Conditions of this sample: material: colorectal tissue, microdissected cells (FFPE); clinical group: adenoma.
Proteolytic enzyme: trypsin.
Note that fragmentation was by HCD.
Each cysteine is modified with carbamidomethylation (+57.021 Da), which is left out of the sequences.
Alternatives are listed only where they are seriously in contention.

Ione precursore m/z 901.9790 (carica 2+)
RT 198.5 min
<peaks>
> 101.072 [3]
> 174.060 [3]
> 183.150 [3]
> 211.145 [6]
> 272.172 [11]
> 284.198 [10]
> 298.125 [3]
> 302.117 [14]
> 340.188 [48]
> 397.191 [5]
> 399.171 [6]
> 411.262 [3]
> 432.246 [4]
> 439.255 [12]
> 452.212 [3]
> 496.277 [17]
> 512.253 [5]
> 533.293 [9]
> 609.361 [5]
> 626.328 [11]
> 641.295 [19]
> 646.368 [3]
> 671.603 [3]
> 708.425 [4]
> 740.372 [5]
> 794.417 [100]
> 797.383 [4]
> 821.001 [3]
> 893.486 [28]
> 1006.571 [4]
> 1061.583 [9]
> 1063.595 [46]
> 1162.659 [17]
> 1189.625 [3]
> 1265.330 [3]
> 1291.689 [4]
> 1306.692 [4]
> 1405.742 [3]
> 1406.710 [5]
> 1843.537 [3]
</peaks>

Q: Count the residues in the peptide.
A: Number of residues: 17.

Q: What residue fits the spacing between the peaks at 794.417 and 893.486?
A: The residue mass of valine (V) is 99.068, which matches the gap of 99.069.

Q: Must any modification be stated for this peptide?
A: Yes, this peptide has acetylation on the N-terminus.

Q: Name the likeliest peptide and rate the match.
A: [+42.0106]-MQPLEVGLVPAPAGEPR (prob. 99%)

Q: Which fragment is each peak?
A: 101.07 (immonium Q) | 174.06 (b1) | 183.15 (int PL-CO) | 211.15 (int PL) | 272.17 (y2) | 302.12 (b2) | 340.19 (int PLE) | 399.17 (b3) | 439.26 (int PLEV) | 452.21 (int PAGEP) | 496.28 (int PLEVG) | 512.25 (b4) | 609.36 (int PLEVGL) | 626.33 (y6) | 641.30 (b5) | 740.37 (b6) | 794.42 (y8) | 797.38 (b7) | 893.49 (y9) | 1006.57 (y10) | 1063.60 (y11) | 1162.66 (y12) | 1291.69 (y13)

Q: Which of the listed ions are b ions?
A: b1, b2, b3, b4, b5, b6 and b7.